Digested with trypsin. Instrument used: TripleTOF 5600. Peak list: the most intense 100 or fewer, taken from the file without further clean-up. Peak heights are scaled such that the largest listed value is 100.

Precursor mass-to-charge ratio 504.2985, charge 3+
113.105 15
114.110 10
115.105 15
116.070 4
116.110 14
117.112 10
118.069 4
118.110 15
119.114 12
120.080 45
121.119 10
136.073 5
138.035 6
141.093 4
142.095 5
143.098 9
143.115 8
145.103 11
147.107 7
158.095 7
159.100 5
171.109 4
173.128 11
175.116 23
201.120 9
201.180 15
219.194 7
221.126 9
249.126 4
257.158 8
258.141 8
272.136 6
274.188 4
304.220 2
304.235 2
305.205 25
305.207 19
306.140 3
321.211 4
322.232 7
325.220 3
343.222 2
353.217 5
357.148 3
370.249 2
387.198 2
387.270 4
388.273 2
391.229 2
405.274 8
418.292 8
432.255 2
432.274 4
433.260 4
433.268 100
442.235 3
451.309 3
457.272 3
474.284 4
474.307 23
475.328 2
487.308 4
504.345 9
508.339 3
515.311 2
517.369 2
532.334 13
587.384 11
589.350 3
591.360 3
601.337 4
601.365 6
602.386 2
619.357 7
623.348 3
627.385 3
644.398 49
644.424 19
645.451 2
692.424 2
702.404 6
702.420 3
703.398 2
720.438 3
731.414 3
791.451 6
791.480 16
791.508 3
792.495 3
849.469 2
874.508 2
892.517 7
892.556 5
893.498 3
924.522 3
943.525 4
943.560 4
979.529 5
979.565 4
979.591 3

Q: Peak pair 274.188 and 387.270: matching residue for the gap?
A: The peaks are 113.082 apart, matching leucine or isoleucine (L/I) with residue mass 113.084.

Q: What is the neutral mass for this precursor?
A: Taking the proton mass 1.00728 off the m/z and then multiplying by 3 gives 1509.874 Da.

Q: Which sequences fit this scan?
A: [iTRAQ8plex]-QVSTFGLSLVR (0.99)

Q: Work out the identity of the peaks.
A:
m/z 433.268: b1
m/z 644.398: y6
m/z 474.307: y4
m/z 175.116: y1
m/z 791.480: y7
m/z 113.105: reporter ion
m/z 118.110: reporter ion
m/z 115.105: reporter ion
m/z 116.110: reporter ion
m/z 532.334: b2
m/z 119.114: reporter ion
m/z 173.128: int LS-CO
m/z 587.384: y5
m/z 121.119: reporter ion
m/z 117.112: reporter ion
m/z 114.110: reporter ion
m/z 201.120: int LS
m/z 258.141: int GLS
m/z 405.274: a1
m/z 257.158: y2-NH3
m/z 619.357: b3
m/z 158.095: y1-NH3
m/z 892.517: y8
m/z 702.404: b4-H2O
m/z 601.365: b3-H2O
m/z 274.188: y2
m/z 387.270: y3
m/z 979.565: y9
m/z 457.272: y4-NH3
m/z 627.385: y6-NH3
m/z 924.522: b6
m/z 703.398: b4-NH3
m/z 515.311: b2-NH3
m/z 849.469: b5-H2O
m/z 874.508: y8-H2O
m/z 370.249: y3-NH3

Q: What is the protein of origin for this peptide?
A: phosphoenolpyruvate carboxylase (Ahy_A07g037253, A0A445CI83), residues 461 to 471; it is shared, with other genes numbering 8.